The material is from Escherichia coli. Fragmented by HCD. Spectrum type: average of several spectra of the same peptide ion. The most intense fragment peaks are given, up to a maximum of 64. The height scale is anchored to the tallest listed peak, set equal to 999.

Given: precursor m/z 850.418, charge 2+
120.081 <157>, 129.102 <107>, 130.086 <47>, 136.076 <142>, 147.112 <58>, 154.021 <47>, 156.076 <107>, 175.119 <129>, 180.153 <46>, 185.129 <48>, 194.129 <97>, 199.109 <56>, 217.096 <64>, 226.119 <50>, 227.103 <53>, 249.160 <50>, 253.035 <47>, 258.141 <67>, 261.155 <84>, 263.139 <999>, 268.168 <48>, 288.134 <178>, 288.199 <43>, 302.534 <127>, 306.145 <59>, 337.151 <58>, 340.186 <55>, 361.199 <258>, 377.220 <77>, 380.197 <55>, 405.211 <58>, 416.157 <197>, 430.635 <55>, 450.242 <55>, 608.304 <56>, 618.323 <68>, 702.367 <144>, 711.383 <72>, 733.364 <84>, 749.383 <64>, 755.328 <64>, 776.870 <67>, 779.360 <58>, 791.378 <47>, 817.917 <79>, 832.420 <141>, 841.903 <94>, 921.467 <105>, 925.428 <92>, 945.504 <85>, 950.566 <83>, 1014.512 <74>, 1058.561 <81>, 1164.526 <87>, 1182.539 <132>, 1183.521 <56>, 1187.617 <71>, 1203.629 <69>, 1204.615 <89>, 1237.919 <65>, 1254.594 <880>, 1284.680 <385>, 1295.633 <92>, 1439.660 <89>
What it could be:
1. YDHPELIVDESNLR	0.99
Modified residues: none
Formula: C74H114N20O26
Monoisotopic mass: 1698.8213 Da
Backbone bonds with an ion: 10 of 13
Protein match: Protease 3 (ptrA, P05458)
Taxon: Escherichia coli
Fragment annotation:
136.08	imm. Y
175.12	y1
288.20	y2
340.19	internal PEL
416.16	b3
618.32	y5
702.37	y12-H2O^2
711.38	y12^2
733.36	y6
755.33	b6
832.42	y7
841.90	precursor-NH3^2
945.50	y8
1058.56	y9
1187.62	y10
1284.68	y11